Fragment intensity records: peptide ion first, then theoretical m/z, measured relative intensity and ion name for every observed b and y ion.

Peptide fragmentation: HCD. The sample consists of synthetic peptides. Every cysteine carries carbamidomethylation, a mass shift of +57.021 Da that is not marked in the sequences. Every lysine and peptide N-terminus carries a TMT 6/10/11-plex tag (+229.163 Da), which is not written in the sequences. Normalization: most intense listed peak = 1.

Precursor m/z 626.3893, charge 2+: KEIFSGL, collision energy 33
976.623|0.060 <b_4>
829.555|0.100 <b_3>
716.471|0.080 <b_2>
587.428|0.070 <b_1>
560.842|0.560 <b_6++>
536.308|0.020 <y_5>
532.331|0.820 <b_5++>
488.815|1.000 <b_4++>
423.224|0.050 <y_4>
276.155|0.080 <y_3>
189.123|0.060 <y_2>
132.102|0.050 <y_1>

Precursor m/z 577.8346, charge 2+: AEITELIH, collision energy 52
773.424|0.120 <b_5>
644.382|0.260 <b_4>
543.334|0.320 <b_3>
430.250|0.830 <b_2>
301.207|0.240 <b_1>
269.161|0.030 <y_2>
156.077|1.000 <y_1>

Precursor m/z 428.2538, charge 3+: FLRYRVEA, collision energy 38
809.487|0.063 <b_4>
637.330|0.444 <y_5>
532.832|0.032 <b_6++>
490.323|0.302 <b_2>
474.267|0.159 <y_4>
453.761|0.190 <y_7++>
405.247|0.762 <b_4++>
397.219|0.048 <y_6++>
377.239|1.000 <b_1>
323.716|0.508 <b_3++>
318.166|0.048 <y_3>

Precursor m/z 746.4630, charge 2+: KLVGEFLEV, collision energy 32
1245.797|0.050 <b_7>
1132.713|0.070 <b_6>
985.645|0.070 <b_5>
856.602|0.020 <b_4>
799.581|0.040 <b_3>
700.512|0.030 <b_2>
687.924|1.000 <b_8++>
623.402|0.700 <b_7++>
587.428|0.030 <b_1>
566.860|0.700 <b_6++>
493.326|0.350 <b_5++>
428.805|0.020 <b_4++>
360.213|0.020 <y_3>
247.129|0.030 <y_2>

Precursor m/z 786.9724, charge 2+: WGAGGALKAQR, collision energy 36
1398.826|0.329 <b_10>
1270.767|0.086 <b_9>
1199.730|0.086 <b_8>
1157.695|1.000 <y_10>
1100.674|0.186 <y_9>
1029.637|0.271 <y_8>
972.615|0.129 <y_7>
915.594|0.043 <y_6>
844.557|0.057 <y_5>
842.472|0.100 <b_7>
731.473|0.086 <y_4>
729.388|0.200 <b_6>
699.917|0.200 <b_10++>
658.351|0.071 <b_5>
635.887|0.100 <b_9++>
601.330|0.086 <b_4>
600.369|0.100 <b_8++>
579.351|0.071 <y_10++>
550.841|0.043 <y_9++>
544.308|0.214 <b_3>
515.322|0.029 <y_8++>
473.271|0.186 <b_2>
416.250|0.471 <b_1>
374.215|0.086 <y_3>
303.178|0.057 <y_2>
175.119|0.586 <y_1>

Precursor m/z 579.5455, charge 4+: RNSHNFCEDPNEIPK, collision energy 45
1389.617|0.040 <b_9>
1274.590|0.010 <b_8>
985.517|0.020 <b_6>
838.448|0.040 <b_5>
800.860|0.050 <b_11++>
743.838|0.020 <b_10++>
724.405|0.040 <b_4>
695.312|0.510 <b_9++>
637.799|0.110 <b_8++>
587.346|0.020 <b_3>
586.413|0.020 <y_3>
573.277|0.080 <b_7++>
500.314|0.020 <b_2>
493.262|0.110 <b_6++>
473.328|1.000 <y_2>
463.877|0.020 <b_9+++>
419.728|0.220 <b_5++>
386.271|0.040 <b_1>
376.276|0.390 <y_1>
362.706|0.060 <b_4++>
294.177|0.010 <b_3++>
280.154|0.010 <b_5+++>
237.168|0.150 <y_2++>

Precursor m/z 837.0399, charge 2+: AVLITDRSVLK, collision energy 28
1372.873|0.380 <y_10>
1297.804|0.260 <b_10>
1273.804|0.470 <y_9>
1184.720|0.120 <b_9>
1160.720|0.410 <y_8>
1085.652|0.050 <b_8>
1047.636|0.370 <y_7>
998.620|0.190 <b_7>
946.588|0.110 <y_6>
842.518|0.880 <b_6>
831.561|1.000 <y_5>
727.492|0.140 <b_5>
686.940|0.040 <y_10++>
675.460|0.330 <y_4>
649.406|0.200 <b_10++>
637.406|0.080 <y_9++>
626.444|0.440 <b_4>
592.864|0.080 <b_9++>
588.428|0.150 <y_3>
580.864|0.030 <y_8++>
543.329|0.060 <b_8++>
524.322|0.040 <y_7++>
513.360|0.770 <b_3>
499.813|0.060 <b_7++>
489.360|0.290 <y_2>
473.798|0.030 <y_6++>
416.284|0.890 <y_5++>
400.276|0.850 <b_2>
376.276|0.720 <y_1>
301.207|0.780 <b_1>

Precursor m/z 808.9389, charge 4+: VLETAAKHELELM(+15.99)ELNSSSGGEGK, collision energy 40
1051.522|0.200 <y_9>
1035.071|0.100 <b_14++>
970.550|0.100 <b_13++>
937.479|0.250 <y_8>
897.032|0.350 <b_12++>
850.447|0.300 <y_7>
840.490|0.750 <b_11++>
814.487|0.100 <b_6>
775.969|0.300 <b_10++>
763.415|0.500 <y_6>
743.450|0.150 <b_5>
719.427|0.550 <b_9++>
690.383|0.200 <b_14+++>
676.383|0.700 <y_5>
672.413|0.100 <b_4>
654.906|0.350 <b_8++>
619.361|0.350 <y_4>
598.357|0.450 <b_12+++>
586.376|0.600 <b_7++>
571.365|0.150 <b_3>
562.340|0.250 <y_3>
560.663|1.000 <b_11+++>
517.648|0.350 <b_10+++>
479.954|0.550 <b_9+++>
442.323|0.100 <b_2>
436.940|0.200 <b_8+++>
433.297|0.850 <y_2>
376.276|0.450 <y_1>
329.239|0.200 <b_1>